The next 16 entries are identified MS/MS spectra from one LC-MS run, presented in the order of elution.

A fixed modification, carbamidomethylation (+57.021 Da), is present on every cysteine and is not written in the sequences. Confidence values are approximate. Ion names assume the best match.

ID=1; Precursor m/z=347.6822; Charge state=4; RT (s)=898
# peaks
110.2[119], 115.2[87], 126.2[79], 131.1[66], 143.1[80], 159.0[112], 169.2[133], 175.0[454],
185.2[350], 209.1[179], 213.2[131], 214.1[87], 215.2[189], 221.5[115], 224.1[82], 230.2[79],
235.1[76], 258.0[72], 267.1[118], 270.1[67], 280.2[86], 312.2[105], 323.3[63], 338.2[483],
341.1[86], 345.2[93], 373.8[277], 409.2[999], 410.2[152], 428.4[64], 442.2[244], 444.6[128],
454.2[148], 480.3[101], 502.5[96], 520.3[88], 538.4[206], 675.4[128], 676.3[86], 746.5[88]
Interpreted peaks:
409.2	y3
338.2	y5(2+)
175.0	y1
185.2	a2
373.8	y6(2+)
538.4	y4
410.2	y3 iso1
213.2	b2
444.6	y8(2+)
675.4	y5
110.2	H immonium
312.2	y2
480.3	y9(2+)
746.5	y6
520.3	y4-H2O
What it could be:
* VLESAAAAHEPHR	0.99

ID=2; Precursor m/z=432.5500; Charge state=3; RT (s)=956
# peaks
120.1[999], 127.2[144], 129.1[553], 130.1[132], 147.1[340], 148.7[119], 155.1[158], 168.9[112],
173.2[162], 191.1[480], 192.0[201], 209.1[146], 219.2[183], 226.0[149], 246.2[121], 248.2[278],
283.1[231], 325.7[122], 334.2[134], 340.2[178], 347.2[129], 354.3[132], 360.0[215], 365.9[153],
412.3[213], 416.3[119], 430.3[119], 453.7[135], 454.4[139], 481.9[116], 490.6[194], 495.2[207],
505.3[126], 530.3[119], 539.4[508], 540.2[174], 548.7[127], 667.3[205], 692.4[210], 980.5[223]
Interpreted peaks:
120.1	F immonium
129.1	y1-H2O
539.4	y11(2+)
191.1	a2
147.1	y1
248.2	y4(2+)
980.5	y10
360.0	y11(3+)
495.2	y4
667.3	y6
490.6	y10(2+)
219.2	b2
334.2	y6(2+)
481.9	y10-H2O(2+)
What it could be:
* FAPGQGAGDGYKK	0.90

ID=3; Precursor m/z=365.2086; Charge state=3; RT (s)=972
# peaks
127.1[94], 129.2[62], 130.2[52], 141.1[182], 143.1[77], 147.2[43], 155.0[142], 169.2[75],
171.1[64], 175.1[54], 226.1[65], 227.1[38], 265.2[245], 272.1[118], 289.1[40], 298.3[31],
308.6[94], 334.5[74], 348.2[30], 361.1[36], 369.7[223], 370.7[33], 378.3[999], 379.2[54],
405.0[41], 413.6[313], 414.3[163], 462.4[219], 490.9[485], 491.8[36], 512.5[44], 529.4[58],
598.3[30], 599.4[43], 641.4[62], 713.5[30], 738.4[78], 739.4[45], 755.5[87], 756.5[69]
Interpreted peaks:
378.3	y6(2+)
490.9	y9(2+)
413.6	y7(2+)
265.2	y4(2+)
462.4	y8(2+)
272.1	y2
308.6	y8(3+)
755.5	y6
738.4	y6-NH3
143.1	a2
171.1	b2
529.4	y4
175.1	y1
739.4	y6-NH3 iso1
What it could be:
* LGPAPETRPR	0.99

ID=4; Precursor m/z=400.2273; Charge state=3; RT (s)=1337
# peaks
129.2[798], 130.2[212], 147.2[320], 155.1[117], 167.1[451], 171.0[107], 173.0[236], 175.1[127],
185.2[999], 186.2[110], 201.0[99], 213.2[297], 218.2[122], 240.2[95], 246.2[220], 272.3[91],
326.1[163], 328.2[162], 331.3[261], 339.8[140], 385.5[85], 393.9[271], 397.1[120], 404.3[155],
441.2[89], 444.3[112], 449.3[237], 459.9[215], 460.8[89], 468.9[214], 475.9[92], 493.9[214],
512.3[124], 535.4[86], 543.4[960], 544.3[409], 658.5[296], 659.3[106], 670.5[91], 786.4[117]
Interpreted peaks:
185.2	a2
543.4	y5 or y10(2+)
129.2	y1-H2O
147.2	y1
213.2	b2
658.5	y6
393.9	y7(2+)
331.3	y3
493.9	y9(2+)
218.2	y2
786.4	y7
659.3	y6 iso1
272.3	y5(2+)
What it could be:
* LVAEKDPDLAK	0.99

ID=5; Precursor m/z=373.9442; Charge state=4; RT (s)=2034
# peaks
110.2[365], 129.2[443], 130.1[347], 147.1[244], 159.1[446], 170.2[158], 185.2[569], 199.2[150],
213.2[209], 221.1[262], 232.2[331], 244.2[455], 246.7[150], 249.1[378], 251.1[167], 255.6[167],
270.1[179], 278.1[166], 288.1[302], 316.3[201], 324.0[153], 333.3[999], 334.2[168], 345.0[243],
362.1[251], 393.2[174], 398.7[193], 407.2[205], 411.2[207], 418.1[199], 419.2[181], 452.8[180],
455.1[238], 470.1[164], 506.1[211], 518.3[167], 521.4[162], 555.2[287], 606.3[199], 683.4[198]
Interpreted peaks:
333.3	y2
159.1	W immonium
129.2	y1-H2O
110.2	H immonium
147.1	y1
407.2	b4-H2O
606.3	y5
What it could be:
* TEHGLVLHTGDWK	0.90

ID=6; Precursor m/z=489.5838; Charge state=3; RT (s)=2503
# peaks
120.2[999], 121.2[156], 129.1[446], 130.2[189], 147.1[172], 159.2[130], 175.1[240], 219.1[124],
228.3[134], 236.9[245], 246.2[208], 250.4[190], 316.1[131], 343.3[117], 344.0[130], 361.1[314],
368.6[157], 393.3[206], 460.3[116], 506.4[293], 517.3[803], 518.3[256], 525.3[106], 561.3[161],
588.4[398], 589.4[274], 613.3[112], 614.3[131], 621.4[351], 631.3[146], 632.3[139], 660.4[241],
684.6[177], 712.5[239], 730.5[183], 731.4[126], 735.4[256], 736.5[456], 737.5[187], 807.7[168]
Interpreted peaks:
120.2	F immonium
736.5	y6
129.1	y1-H2O
621.4	y5
506.4	y4
660.4	b6
246.2	y2
393.3	y3
737.5	y6 iso1
684.6	y12(2+)
147.1	y1
368.6	y6(2+)
343.3	b3
What it could be:
* VKDTTDADDLFVK	0.99

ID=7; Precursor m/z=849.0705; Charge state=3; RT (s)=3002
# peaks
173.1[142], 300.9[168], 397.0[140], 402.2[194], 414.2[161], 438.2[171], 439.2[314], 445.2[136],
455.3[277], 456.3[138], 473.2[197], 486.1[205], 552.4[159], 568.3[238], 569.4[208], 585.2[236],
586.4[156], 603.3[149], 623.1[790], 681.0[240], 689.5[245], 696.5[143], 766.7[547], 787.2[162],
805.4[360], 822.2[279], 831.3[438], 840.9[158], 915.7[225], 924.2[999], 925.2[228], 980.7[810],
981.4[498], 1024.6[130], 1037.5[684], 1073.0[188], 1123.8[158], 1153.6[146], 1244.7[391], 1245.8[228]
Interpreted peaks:
924.2	y15(2+)
980.7	y16(2+)
623.1	y10(2+)
766.7	y13(2+)
831.3	y14(2+)
1244.7	y10 or y21(2+)
439.2	y3
455.3	b5-H2O
689.5	y5
568.3	b6-H2O
473.2	b5
402.2	b4
1073.0	y18(2+)
300.9	b3
552.4	y4
173.1	b2
445.2	a5
What it could be:
* GDQTAIIWEGDDPNESKHITYR	0.99

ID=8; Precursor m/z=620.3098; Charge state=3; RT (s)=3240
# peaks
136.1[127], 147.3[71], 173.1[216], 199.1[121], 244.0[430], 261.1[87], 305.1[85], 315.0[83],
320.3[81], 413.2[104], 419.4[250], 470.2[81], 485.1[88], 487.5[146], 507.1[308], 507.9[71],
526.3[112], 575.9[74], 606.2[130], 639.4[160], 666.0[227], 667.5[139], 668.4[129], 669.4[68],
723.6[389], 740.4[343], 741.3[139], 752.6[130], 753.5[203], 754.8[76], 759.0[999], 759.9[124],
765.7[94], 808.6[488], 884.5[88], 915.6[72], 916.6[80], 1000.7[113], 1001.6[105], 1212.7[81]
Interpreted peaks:
759.0	y15(2+)
808.6	y16(2+)
244.0	b3
723.6	y14(2+)
666.0	y13(2+)
173.1	b2
487.5	y10(2+)
305.1	y3
147.3	y1
What it could be:
* DGAVADEVERDGIGAVSAK	0.90

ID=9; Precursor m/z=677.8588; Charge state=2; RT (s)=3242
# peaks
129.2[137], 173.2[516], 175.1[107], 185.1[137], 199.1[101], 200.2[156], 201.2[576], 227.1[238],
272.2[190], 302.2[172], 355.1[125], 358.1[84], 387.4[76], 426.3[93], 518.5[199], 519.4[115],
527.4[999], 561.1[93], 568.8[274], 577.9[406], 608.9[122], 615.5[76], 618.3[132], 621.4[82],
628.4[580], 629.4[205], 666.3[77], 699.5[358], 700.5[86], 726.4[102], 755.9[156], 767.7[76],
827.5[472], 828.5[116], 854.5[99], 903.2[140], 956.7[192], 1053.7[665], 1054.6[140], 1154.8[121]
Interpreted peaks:
527.4	y9(2+)
1053.7	y9
628.4	y5
201.2	b2
173.2	a2
827.5	y7
577.9	y10(2+)
699.5	y6
629.4	y5 iso1
518.5	y9-H2O(2+)
956.7	y8
302.2	b3
1054.6	y9 iso1
1154.8	y10
828.5	y7 iso1
175.1	y1
700.5	y6 iso1
What it could be:
* TVTPEQAPGLWR	0.99

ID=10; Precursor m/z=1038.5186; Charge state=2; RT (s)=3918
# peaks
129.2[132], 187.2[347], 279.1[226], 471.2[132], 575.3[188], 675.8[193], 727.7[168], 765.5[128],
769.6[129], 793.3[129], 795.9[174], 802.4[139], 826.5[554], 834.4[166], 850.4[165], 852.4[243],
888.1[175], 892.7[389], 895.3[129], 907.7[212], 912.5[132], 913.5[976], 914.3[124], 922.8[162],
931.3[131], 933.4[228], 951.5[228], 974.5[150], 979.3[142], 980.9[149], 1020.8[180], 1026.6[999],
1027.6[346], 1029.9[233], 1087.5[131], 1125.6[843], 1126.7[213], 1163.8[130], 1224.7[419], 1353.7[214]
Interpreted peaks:
1026.6	y10
913.5	y9
1125.6	y11
826.5	y8
1224.7	y12
187.2	a2
1027.6	y10 iso1
852.4	b7
1029.9	p-H2O(2+)
933.4	b8-H2O
951.5	b8
1353.7	y13
1126.7	y11 iso1
575.3	y5
834.4	b7-H2O
471.2	y4-NH3
769.6	y7
914.3	y9 iso1
What it could be:
* TLYDETEVVLSGGHSEIAR	0.99

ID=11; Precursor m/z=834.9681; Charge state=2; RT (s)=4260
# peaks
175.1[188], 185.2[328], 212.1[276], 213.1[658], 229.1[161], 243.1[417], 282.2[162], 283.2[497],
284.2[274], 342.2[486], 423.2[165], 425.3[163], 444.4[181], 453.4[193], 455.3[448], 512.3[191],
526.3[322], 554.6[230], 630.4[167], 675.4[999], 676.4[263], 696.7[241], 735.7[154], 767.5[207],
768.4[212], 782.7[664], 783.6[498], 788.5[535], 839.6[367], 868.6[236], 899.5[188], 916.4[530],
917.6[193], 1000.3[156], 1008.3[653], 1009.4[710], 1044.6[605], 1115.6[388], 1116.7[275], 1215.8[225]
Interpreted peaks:
675.4	y6
213.1	b2
1044.6	y9
788.5	y7
916.4	y8
455.3	b4
1115.6	y10
185.2	a2
526.3	a5
1116.7	y10 iso1
676.4	y6 iso1
554.6	b5
175.1	y1
899.5	y8-NH3
What it could be:
* LVLEVAQQLGENTVR	0.98

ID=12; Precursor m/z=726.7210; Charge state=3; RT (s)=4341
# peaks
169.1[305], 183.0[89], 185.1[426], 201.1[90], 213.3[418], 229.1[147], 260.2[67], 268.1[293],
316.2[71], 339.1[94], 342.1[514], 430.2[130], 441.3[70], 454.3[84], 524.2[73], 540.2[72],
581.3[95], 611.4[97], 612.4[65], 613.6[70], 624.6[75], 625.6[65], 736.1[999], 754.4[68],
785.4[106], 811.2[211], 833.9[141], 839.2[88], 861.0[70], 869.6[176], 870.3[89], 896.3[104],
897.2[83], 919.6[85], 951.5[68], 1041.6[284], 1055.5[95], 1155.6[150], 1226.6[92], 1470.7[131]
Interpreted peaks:
736.1	y13(2+)
342.1	b3
185.1	a2
213.3	b2
1041.6	y9
869.6	y16(2+)
1155.6	y10
229.1	y2-NH3
1470.7	y13
785.4	y14(2+)
581.3	a6
1226.6	y11
454.3	y4
524.2	y14(3+)
441.3	b4
What it could be:
* LVEVPAVPFANPNNYVHAAR	0.90

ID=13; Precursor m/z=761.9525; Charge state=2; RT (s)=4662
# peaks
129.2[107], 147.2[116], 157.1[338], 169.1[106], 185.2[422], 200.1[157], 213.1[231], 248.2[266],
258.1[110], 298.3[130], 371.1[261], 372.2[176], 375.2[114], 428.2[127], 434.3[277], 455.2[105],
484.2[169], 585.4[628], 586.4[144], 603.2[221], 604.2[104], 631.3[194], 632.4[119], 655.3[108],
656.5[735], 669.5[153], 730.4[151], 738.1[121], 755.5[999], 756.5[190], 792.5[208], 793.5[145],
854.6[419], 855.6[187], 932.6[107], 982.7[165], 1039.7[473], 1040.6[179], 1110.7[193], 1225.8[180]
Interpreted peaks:
755.5	y7
656.5	y6
585.4	y5
1039.7	y10
185.2	b2
854.6	y8
157.1	a2
1110.7	y11
756.5	y7 iso1
855.6	y8 iso1
1225.8	y12
1040.6	y10 iso1
484.2	b5
982.7	y9
669.5	b7
586.4	y5 iso1
298.3	b3
375.2	y3
What it could be:
* AIIDAGQVVAPLSIR	0.99

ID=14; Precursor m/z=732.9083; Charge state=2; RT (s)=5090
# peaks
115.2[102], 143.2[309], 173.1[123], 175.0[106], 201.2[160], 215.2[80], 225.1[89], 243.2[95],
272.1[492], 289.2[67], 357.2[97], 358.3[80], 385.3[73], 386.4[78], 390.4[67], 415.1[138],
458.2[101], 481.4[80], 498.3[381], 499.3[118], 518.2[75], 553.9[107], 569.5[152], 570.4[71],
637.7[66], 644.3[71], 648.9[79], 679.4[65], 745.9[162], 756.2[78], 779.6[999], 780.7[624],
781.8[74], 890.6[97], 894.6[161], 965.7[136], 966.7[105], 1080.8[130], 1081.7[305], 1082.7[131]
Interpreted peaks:
779.6	y7
780.7	y7 iso1
272.1	b3
498.3	y4
143.2	b2
894.6	y8
569.5	y5
965.7	y9
1080.8	y10
499.3	y4 iso1
175.0	y1
966.7	y9 iso1
115.2	a2
357.2	a4
481.4	y4-NH3
385.3	b4
570.4	y5 iso1
390.4	y7(2+)
What it could be:
* AAEIDADPLAPLLR	0.99

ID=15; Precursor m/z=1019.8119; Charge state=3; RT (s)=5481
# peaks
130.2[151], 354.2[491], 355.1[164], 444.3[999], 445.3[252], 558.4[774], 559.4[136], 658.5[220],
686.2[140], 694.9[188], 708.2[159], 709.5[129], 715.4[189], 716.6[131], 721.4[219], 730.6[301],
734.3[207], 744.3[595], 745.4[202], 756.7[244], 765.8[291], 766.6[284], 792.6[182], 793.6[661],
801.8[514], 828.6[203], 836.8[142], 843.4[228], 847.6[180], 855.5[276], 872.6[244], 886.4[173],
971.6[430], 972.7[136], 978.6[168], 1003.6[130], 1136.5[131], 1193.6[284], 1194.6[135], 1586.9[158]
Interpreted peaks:
444.3	y4
558.4	y5
744.3	y7
801.8	b17(2+)
971.6	y9
730.6	b15(2+)
765.8	b16(2+)
855.5	y8-NH3
445.3	y4 iso1
872.6	y8
721.4	b15-H2O(2+)
745.4	y7 iso1
715.4	a7
694.9	b14(2+)
792.6	b17-H2O(2+)
130.2	y1-NH3
836.8	b18(2+)
972.7	y9 iso1
559.4	y5 iso1
What it could be:
* SQGAFDHGSGELSDAAAALDWVQSVNPEAK	0.90

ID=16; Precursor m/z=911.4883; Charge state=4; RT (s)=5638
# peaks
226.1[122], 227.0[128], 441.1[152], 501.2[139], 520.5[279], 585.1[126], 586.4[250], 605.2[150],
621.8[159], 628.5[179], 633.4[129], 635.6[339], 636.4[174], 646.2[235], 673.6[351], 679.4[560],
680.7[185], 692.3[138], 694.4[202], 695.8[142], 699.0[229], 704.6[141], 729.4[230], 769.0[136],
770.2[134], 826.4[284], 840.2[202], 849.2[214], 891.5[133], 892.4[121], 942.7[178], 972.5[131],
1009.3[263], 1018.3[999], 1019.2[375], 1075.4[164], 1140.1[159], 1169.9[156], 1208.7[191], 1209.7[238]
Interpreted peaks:
1018.3	y19(2+)
679.4	y19(3+)
646.2	y5
699.0	b12(2+)
849.2	y16(2+)
840.2	y16-H2O(2+)
1208.7	y11
628.5	y5-H2O
942.7	b8
605.2	y11(2+)
704.6	y14(2+)
769.0	y15(2+)
633.4	b11(2+)
585.1	b10(2+)
What it could be:
* LLPTTRPYLLPMVLPQLCEGAAPSGAHIVEWGR	0.90

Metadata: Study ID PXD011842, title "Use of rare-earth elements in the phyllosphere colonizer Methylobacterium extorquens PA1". Organism(s): Methylorubrum extorquens PA1. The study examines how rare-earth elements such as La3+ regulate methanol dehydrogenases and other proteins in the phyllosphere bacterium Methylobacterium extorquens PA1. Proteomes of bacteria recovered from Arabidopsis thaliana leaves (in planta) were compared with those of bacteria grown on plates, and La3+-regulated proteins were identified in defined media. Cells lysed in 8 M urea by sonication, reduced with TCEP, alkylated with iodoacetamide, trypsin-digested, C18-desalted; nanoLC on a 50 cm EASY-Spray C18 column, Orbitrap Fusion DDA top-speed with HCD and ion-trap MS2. Conditions of this sample: strain: PA1; material: bacterial cells. The digesting enzyme was trypsin. Recorded with HCD fragmentation (instrument: Orbitrap Fusion). Fragment masses are of low resolution, good to about 0.5 m/z.